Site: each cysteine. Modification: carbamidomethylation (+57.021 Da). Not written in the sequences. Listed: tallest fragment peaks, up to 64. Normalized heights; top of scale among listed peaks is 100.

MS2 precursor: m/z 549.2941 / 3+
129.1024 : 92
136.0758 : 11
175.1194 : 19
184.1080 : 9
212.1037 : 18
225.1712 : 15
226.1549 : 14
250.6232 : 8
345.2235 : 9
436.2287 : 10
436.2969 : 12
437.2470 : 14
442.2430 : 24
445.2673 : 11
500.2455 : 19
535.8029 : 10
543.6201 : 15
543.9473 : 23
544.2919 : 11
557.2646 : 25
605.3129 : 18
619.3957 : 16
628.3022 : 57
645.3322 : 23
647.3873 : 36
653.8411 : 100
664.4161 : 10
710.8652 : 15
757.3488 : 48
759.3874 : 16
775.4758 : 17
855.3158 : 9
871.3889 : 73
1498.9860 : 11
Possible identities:
* KPNPPIKNEADN(-nh3)GLR (moderate)
Fragment ions: {"175.1194": "y1 +R", "345.2235": "y3 +GL", "442.2430": "y4 +N(-nh3)", "557.2646": "y5 +D", "628.3022": "y6 +A", "757.3488": "y7 +E", "871.3889": "y8 +N", "500.2455": "y9 2+ +K", "605.3129": "y11 2+ +PI", "653.8411": "y12 2+ +P", "436.2287": "y12 3+", "710.8652": "y13 2+ +N", "759.3874": "y14 2+ +P", "226.1549": "b2 +KP", "437.2470": "b4 +NP", "647.3873": "b6 +PI", "775.4758": "b7 +K", "445.2673": "b8 2+ +N", "645.3322": "y12-NH3 2+", "619.3957": "a6", "543.6201": "precursor-NH3 3+", "184.1080": "internal-PN-CO", "212.1037": "internal-PN"}

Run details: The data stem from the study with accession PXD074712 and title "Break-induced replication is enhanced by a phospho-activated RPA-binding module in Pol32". Species listed for the study: Escherichia coli and Saccharomyces cerevisiae. The digest was prepared with trypsin. Run on Orbitrap Exploris 480, fragmented with HCD.